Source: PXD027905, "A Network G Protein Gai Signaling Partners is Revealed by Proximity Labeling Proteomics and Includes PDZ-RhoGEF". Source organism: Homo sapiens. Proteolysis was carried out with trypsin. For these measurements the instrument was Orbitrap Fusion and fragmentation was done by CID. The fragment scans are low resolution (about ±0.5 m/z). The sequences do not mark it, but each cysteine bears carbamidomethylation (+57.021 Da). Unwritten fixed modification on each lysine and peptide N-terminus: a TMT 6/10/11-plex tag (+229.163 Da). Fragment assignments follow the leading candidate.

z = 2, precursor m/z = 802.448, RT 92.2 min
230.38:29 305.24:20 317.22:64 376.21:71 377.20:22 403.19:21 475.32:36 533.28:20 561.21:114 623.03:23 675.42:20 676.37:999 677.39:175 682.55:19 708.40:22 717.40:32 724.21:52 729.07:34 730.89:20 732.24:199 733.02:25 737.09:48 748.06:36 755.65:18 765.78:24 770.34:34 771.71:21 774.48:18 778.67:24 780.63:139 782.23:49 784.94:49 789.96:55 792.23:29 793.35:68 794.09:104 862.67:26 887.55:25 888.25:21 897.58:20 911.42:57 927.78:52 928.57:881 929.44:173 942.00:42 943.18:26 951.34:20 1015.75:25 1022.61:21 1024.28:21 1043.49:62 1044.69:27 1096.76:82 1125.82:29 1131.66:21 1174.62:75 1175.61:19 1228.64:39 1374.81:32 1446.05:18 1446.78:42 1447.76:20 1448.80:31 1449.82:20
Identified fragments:
376.21	y1 +K
475.32	y2 +V
717.40	y4 +QN
928.57	y6 +PN
1043.49	y7 +D
1174.62	y8 +M
317.22	b1 +S
561.21	b3 +IM
676.37	b4 +D
887.55	b6 +PN
1228.64	b9 +QNV
533.28	a3
377.20	y1 isotope
677.39	b4 isotope
929.44	y6 isotope
1175.61	y8 isotope
Best hit: SIMDPNQNVK
Confidence: 99%
Formula: C63[13C]8H120N16[15N]2O21S | Monoisotopic mass: 1602.8805 Da | Cleavages seen: 7 of 9 | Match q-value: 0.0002 | Organism: Homo sapiens | Observed mass: 1602.881 Da